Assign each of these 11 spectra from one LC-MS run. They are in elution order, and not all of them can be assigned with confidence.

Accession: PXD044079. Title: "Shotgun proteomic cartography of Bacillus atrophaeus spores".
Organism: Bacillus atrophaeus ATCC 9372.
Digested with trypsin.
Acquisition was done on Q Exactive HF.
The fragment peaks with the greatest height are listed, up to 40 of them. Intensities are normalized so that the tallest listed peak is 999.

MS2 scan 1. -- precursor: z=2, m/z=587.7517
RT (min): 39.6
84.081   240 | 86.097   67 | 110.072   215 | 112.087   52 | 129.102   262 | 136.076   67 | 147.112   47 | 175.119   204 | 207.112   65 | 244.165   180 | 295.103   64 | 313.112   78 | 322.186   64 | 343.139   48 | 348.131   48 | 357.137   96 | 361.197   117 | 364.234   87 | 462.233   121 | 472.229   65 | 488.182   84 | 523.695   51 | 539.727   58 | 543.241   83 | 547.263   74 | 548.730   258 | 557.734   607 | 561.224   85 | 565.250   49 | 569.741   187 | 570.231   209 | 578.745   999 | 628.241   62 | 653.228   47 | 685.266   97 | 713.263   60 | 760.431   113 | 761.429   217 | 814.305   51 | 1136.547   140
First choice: unknown
Measured neutral mass: 1173.489 Da

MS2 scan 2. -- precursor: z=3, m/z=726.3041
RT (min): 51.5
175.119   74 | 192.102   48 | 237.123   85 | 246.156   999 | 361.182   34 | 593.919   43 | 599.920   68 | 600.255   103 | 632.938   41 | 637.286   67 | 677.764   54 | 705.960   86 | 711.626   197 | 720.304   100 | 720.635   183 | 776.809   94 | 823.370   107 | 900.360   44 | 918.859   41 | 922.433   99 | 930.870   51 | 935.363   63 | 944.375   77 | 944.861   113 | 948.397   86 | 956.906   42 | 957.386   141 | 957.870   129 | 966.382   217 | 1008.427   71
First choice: YTDSNNKQHEVWFEDAR + a calcium ion in place of two protons (+37.947 Da) (site open)
Reliability: strong
Measured neutral mass: 2175.890 Da
Identified fragments: y1 (175.119) | y2 (246.156) | y3 (361.182) | y5 (637.286) | y7 (922.433) | y14 3+ (599.920) | y15 2+ (956.906) | b7 (823.370) | b11 2+ (677.764) | b15 2+ (966.382) | y15-NH3 2+ (948.397) | b14-NH3 2+ (900.360) | b15-H2O 2+ (957.386) | b15-NH3 2+ (957.870) | a2 (237.123) | precursor-H2O 3+ (720.304) | precursor-NH3 3+ (720.635) | y14 3+ iso1 (600.255)

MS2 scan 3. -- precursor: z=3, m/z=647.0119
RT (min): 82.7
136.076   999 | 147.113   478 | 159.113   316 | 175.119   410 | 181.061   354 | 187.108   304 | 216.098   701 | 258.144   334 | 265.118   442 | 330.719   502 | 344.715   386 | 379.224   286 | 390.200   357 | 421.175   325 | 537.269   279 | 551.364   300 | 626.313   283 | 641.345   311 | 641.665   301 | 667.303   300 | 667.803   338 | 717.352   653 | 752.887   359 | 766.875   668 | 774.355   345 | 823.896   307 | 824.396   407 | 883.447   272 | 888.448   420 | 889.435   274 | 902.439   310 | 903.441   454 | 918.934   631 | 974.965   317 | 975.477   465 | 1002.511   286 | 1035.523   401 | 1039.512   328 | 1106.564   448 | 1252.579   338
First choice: LARPLHSYVMENVLFK, carrying a sodium ion in place of a proton (+21.982 Da) at an undetermined site
Reliability: weak
Measured neutral mass: 1938.014 Da
Identified fragments: y1 (147.113) | y7 (902.439) | y10 2+ (626.313) | b5 (551.364) | b6 2+ (344.715) | b12 2+ (717.352) | b13 2+ (766.875) | b7-H2O 2+ (379.224) | b15-NH3 2+ (888.448) | precursor-NH3 3+ (641.345) | immonium Y (136.076)

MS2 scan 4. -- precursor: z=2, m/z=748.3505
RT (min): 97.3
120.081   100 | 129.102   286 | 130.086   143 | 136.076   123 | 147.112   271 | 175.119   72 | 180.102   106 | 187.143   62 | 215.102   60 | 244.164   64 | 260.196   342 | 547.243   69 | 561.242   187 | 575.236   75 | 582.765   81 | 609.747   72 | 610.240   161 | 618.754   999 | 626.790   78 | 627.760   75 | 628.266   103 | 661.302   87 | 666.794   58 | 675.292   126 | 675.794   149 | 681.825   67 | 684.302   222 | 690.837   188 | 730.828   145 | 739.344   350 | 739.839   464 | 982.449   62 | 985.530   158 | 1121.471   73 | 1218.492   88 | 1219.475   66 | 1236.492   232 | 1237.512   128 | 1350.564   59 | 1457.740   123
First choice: DVVNGILENEDIK with a calcium ion in place of two protons (+37.947 Da); the site is not settled
Reliability: weak
Measured neutral mass: 1494.686 Da
Identified fragments: y1 (147.112) | y2 (260.196) | y12 2+ (690.837) | b2 (215.102) | b10 (1121.471) | b11 (1236.492) | y1-H2O (129.102) | y1-NH3 (130.086) | y10-H2O 2+ (582.765) | y12-H2O 2+ (681.825) | b11-H2O (1218.492) | b11-NH3 (1219.475) | precursor-H2O 2+ (739.344) | precursor-NH3 2+ (739.839)

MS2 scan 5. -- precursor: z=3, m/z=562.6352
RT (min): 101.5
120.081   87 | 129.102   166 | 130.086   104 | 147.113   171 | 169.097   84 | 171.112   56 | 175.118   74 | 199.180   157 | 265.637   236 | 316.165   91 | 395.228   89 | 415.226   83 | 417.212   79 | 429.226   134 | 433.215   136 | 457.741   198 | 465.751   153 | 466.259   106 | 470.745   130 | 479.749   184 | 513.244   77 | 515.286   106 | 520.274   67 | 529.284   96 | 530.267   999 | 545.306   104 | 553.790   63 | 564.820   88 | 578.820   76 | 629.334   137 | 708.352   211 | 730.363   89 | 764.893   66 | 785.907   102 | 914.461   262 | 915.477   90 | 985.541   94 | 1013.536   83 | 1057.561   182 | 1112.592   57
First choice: LLGPIVPETVVPNGSR with a calcium ion in place of two protons (+37.947 Da) (unlocalised)
Reliability: weak
Measured neutral mass: 1684.884 Da
Identified fragments: y1 (175.118) | y4 (433.215) | y5 (530.267) | y5 2+ (265.637) | y6 (629.334) | y8 2+ (415.226) | y14 2+ (730.363) | b10 (1057.561) | y5-NH3 (513.244) | a2 (199.180)

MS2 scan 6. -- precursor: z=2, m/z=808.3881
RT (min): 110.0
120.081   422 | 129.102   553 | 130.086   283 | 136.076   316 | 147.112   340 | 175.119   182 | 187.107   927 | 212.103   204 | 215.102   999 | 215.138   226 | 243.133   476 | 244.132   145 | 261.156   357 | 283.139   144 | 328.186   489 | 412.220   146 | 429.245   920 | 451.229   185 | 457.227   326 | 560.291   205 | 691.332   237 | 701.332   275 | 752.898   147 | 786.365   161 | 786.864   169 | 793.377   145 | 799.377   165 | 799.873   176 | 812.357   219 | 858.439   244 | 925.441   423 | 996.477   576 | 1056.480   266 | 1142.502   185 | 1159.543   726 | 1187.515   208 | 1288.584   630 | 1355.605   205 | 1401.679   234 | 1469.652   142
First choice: DVIEYALTEMPANK + a sodium ion in place of a proton (+21.982 Da) (site open)
Reliability: strong
Measured neutral mass: 1614.762 Da
Identified fragments: y1 (147.112) | y2 (261.156) | y4 (429.245) | y5 (560.291) | y7 (812.357) | y8 (925.441) | y9 (996.477) | y10 (1159.543) | y11 (1288.584) | y12 (1401.679) | y12 2+ (701.332) | b2 (215.102) | b3 (328.186) | b4 (457.227) | b6 (691.332) | b9 (1056.480) | b10 (1187.515) | b12 (1355.605) | b13 (1469.652) | y1-H2O (129.102) | y1-NH3 (130.086) | y2-NH3 (244.132) | y4-NH3 (412.220) | y10-NH3 (1142.502) | a2 (187.107) | precursor-H2O 2+ (799.377) | precursor-NH3 2+ (799.873) | LT internal (215.138) | IE internal (243.133) | PAN internal (283.139) | immonium Y (136.076)

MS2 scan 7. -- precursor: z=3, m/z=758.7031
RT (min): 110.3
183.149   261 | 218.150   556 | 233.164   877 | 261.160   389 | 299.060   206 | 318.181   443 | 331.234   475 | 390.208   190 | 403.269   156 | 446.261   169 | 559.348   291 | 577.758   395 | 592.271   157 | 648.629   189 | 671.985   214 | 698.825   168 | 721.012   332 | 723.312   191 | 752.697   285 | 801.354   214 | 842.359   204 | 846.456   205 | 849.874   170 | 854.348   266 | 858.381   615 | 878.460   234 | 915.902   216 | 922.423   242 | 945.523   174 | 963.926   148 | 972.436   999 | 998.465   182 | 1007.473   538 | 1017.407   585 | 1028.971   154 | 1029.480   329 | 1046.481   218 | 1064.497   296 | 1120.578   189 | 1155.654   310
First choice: LFGLKNPSSGDIEGFDIDIAK with a calcium ion in place of two protons (+37.947 Da) (unlocalised)
Reliability: strong
Measured neutral mass: 2273.087 Da
Identified fragments: y2 (218.150) | y3 (331.234) | y4 (446.261) | y5 (559.348) | y8 (878.460) | y10 (1120.578) | y15 2+ (801.354) | y17 2+ (922.423) | y19 2+ (1007.473) | y19 3+ (671.985) | y20 3+ (721.012) | b2 (261.160) | b3 (318.181) | b11 2+ (577.758) | b13 2+ (698.825) | b16 2+ (858.381) | b18 2+ (972.436) | b19 2+ (1028.971) | b20 2+ (1064.497) | y19-H2O 2+ (998.465) | b16-NH3 2+ (849.874) | b18-NH3 2+ (963.926) | a2 (233.164) | precursor-H2O 3+ (752.697) | b19 2+ iso1 (1029.480)

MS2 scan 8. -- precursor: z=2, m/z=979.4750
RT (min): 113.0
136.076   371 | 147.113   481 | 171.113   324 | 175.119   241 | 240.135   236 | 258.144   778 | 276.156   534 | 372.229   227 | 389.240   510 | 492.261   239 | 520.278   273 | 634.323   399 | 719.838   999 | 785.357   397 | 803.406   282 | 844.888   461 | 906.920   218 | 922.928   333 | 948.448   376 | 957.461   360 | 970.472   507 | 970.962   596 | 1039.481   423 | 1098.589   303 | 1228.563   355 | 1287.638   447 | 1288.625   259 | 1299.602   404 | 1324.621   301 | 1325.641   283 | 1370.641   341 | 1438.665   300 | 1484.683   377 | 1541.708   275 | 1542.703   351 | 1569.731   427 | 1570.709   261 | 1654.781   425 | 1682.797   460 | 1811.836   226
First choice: IGVGFNAATGEWVNMIEK and a sodium ion in place of a proton (+21.982 Da), position not fixed by the fragments
Reliability: strong
Measured neutral mass: 1956.935 Da
Identified fragments: y1 (147.113) | y2 (276.156) | y3 (389.240) | y4 (520.278) | y5 (634.323) | y10 (1228.563) | y11 (1299.602) | y12 (1370.641) | y13 (1484.683) | y15 2+ (844.888) | y17 2+ (922.928) | b2 (171.113) | b11 (1039.481) | b13 (1324.621) | b14 (1438.665) | b16 (1682.797) | b17 (1811.836) | y2-H2O (258.144) | precursor-H2O 2+ (970.472) | precursor-NH3 2+ (970.962)

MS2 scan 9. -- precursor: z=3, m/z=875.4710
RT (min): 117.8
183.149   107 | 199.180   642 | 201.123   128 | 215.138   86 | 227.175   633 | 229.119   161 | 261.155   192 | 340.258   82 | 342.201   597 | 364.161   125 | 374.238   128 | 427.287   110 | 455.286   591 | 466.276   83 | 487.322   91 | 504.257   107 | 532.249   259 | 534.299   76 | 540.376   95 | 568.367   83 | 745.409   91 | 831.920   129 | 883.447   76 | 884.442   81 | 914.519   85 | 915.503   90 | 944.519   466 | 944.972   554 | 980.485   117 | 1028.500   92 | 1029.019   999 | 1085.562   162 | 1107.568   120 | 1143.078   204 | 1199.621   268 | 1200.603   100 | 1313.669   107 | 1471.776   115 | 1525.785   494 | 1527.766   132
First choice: LLIDLPAPEHPDANAAAAVQ(deam)ELLGGK
Reliability: moderate
Other contenders: LLIDLPAPEHPDAN(deam)AAAAVQELLGGK (very weak)
The doubt is over which residue is modified.
Measured neutral mass: 2623.391 Da
Identified fragments under the best match: y3 (261.155) | y4 (374.238) | y5 (487.322) | y7 (745.409) | y9 (915.503) | y16 (1525.785) | y17 2+ (831.920) | y19 2+ (944.972) | y20 2+ (980.485) | y21 2+ (1029.019) | y22 2+ (1085.562) | y23 2+ (1143.078) | y24 2+ (1199.621) | b2 (227.175) | b3 (340.258) | b4 (455.286) | b5 (568.367) | a2 (199.180) | a5 (540.376) | ID-CO internal (201.123) | ID internal (229.119) | LID internal (342.201) | PEH internal (364.161) | PAPEH internal (532.249)

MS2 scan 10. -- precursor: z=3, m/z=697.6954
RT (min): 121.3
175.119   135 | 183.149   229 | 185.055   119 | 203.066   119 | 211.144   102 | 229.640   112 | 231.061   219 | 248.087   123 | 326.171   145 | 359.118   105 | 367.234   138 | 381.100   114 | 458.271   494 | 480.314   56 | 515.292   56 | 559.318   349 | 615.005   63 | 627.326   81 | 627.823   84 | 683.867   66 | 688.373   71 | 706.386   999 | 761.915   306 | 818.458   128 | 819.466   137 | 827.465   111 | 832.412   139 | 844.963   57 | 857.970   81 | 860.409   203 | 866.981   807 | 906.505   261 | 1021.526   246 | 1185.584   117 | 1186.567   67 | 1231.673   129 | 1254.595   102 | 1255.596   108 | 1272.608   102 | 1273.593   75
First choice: unassigned
Measured neutral mass: 2090.064 Da

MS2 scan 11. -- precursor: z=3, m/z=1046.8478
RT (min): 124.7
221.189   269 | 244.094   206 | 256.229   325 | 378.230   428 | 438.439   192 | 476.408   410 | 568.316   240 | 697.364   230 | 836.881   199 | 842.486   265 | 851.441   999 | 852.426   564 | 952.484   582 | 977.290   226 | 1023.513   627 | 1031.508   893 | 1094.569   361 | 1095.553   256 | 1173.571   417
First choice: QMPVHILAEAAYSIEEEMAATPADFFVR picked at isotope +2
Reliability: weak
Measured neutral mass: 3137.522 Da (M+2 peak)
Identified fragments: y4 (568.316) | y7 (851.441) | y8 (952.484) | y9 (1023.513) | y10 (1094.569) | b13-H2O 2+ (697.364)